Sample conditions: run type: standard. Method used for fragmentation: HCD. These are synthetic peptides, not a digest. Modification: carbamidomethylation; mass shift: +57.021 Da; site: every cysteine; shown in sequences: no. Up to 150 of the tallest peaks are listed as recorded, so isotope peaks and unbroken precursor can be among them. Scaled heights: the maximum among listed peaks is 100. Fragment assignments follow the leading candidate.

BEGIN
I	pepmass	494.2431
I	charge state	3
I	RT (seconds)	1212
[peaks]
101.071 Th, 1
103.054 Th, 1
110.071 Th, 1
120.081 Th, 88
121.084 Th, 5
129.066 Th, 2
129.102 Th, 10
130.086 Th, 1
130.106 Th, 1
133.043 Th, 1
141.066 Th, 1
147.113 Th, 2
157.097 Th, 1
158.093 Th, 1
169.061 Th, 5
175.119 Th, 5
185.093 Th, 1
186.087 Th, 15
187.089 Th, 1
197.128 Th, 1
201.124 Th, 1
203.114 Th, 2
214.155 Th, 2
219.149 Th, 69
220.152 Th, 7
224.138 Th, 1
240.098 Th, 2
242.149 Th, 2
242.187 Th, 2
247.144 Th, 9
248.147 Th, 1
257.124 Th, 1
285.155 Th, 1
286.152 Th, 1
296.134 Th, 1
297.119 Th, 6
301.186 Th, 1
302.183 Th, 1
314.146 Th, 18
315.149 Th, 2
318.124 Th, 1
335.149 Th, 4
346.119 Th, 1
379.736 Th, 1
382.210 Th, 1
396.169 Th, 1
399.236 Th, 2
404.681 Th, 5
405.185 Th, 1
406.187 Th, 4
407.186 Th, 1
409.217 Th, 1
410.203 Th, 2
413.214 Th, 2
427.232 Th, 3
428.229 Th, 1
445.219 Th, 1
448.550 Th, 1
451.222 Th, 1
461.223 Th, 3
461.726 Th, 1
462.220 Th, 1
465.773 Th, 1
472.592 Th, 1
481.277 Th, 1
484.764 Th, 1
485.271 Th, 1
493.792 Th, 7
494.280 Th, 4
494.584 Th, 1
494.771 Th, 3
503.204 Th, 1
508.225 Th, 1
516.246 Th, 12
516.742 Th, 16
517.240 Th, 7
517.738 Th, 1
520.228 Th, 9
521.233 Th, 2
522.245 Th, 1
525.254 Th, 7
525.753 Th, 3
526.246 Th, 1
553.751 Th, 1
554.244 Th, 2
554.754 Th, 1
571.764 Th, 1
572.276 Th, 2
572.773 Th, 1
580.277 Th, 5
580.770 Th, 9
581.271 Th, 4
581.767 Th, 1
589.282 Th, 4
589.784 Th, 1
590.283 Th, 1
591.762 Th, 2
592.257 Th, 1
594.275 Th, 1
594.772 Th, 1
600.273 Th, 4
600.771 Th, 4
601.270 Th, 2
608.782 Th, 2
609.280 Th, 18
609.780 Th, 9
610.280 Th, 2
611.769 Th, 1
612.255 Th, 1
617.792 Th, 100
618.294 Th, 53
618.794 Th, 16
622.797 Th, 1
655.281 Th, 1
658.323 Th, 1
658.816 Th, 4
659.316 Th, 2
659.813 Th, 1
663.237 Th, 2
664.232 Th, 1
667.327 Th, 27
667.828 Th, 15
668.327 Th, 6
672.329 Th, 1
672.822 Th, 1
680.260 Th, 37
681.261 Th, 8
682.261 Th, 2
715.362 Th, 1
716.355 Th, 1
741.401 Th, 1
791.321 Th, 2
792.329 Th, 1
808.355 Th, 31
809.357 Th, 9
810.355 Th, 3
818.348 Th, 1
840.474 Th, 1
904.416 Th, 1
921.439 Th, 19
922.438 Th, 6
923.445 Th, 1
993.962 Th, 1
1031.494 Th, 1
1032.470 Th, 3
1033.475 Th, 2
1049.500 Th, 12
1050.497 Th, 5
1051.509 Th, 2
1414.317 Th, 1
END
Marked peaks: 175.12 -> y1 +R; 335.15 -> y2 +C; 406.19 -> y3 +A; 520.23 -> y4 +N; 680.26 -> y5 +C; 808.36 -> y6 +K; 404.68 -> y6++; 921.44 -> y7 +L; 461.22 -> y7++; 1049.50 -> y8 +Q; 525.25 -> y8++; 589.28 -> y9++ +Q; 617.79 -> y10++ +G; 667.33 -> y11++ +V; 445.22 -> y11+++; 247.14 -> b2 +FV; 158.09 -> y1-NH3; 318.12 -> y2-NH3; 503.20 -> y4-NH3; 663.24 -> y5-NH3; 791.32 -> y6-NH3; 396.17 -> y6-NH3++; 904.42 -> y7-NH3; 1032.47 -> y8-NH3; 516.74 -> y8-NH3++; 580.77 -> y9-NH3++; 609.28 -> y10-NH3++; 658.82 -> y11-NH3++; 286.15 -> b3-H2O; 219.15 -> a2; 129.10 -> int. VG-CO; 157.10 -> int. VG; 186.09 -> int. GQ; 214.16 -> int. QL-CO; 242.15 -> int. QL; 242.19 -> int. LK; 257.12 -> int. QQ; 285.16 -> int. VGQ; 314.15 -> int. GQQ; 346.12 -> int. CNA; 413.21 -> int. VGQQ; 427.23 -> int. GQQL; 101.07 -> immonium Q; 120.08 -> immonium F; 133.04 -> immonium C(cam); 121.08 -> immonium F iso1; 130.11 -> int. VG-CO iso1; 187.09 -> int. GQ iso1; 220.15 -> a2 iso1; 248.15 -> b2 iso1; 315.15 -> int. GQQ iso1; 405.19 -> y6++ iso1; 407.19 -> y3 iso1; 461.73 -> y7++ iso1; 517.24 -> y8-NH3++ iso1; 517.74 -> y8-NH3++ iso2; 521.23 -> y4 iso1; 525.75 -> y8++ iso1; 581.27 -> y9-NH3++ iso1; 589.78 -> y9++ iso1; 590.28 -> y9++ iso2; 609.78 -> y10-NH3++ iso1; 610.28 -> y10-NH3++ iso2; 618.29 -> y10++ iso1; 618.79 -> y10++ iso2; 659.32 -> y11-NH3++ iso1; 659.81 -> y11-NH3++ iso2; 667.83 -> y11++ iso1; 668.33 -> y11++ iso2; 681.26 -> y5 iso1; 682.26 -> y5 iso2; 792.33 -> y6-NH3 iso1; 809.36 -> y6 iso1; 810.36 -> y6 iso2; 922.44 -> y7 iso1; 923.45 -> y7 iso2; 1033.48 -> y8-NH3 iso1; 1050.50 -> y8 iso1; 1051.51 -> y8 iso2
Call: FVGQQLKCNACR (confidence 99%)
Mods: only the fixed ones; Molecular formula: C61H101N21O18S2; Calculated monoisotopic mass: 1479.7075 Da; Precursor mass error: -0.0 ppm; Order not fixed by the main ion series: none